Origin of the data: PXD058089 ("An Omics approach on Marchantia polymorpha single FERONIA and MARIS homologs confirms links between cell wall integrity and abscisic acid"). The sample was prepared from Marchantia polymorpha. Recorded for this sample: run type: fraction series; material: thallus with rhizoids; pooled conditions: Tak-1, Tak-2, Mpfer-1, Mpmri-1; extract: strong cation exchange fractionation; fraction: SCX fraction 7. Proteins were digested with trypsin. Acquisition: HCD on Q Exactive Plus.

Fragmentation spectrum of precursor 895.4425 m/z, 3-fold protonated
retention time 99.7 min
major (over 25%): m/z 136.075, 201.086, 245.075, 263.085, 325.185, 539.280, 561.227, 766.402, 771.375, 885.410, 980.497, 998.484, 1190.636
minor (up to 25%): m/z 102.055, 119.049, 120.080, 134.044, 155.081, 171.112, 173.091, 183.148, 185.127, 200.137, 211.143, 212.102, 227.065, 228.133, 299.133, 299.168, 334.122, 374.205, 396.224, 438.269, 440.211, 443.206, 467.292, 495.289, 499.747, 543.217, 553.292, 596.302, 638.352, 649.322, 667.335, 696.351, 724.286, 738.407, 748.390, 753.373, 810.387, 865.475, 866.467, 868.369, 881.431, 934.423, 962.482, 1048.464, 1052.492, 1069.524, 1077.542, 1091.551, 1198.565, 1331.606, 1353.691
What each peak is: [(102.055, "imm. E"), (120.080, "imm. F"), (134.044, "y1"), (136.075, "imm. Y"), (155.081, "internal-GP"), (171.112, "b2"), (173.091, "internal-AE-CO"), (183.148, "internal-PL-CO"), (185.127, "internal-LA"), (200.137, "a3"), (201.086, "internal-AE"), (211.143, "internal-PL"), (212.102, "internal-GGP"), (228.133, "b3"), (245.075, "y2-H2O"), (263.085, "y2"), (299.133, "internal-PGGS"), (299.168, "internal-NLA"), (325.185, "internal-PLN"), (334.122, "y3"), (374.205, "internal-PIY"), (438.269, "internal-PLNL"), (440.211, "internal-DPLN"), (467.292, "a6"), (495.289, "b6"), (561.227, "internal-PGGSFD"), (649.322, "b8-H2O"), (667.335, "b8"), (738.407, "a9"), (748.390, "b9-H2O"), (753.373, "y7-H2O"), (766.402, "b9"), (771.375, "y7"), (865.475, "b10"), (962.482, "b11-H2O"), (980.497, "b11"), (1077.542, "b12"), (1190.636, "b13"), (1331.606, "y13"), (1353.691, "b14")]
Ranking:
* VAGGPLGDVVDPIYPGGSFDPLNLAED - 0.99
Modifications: none
Precursor mass error: +1.5 ppm
Bonds covered: 14 of 26
Precursor neutral mass: 2683.306 Da
Residues the ladder does not order: V1-A2, G4-L6, G7-D8, P15-D20, P21-L24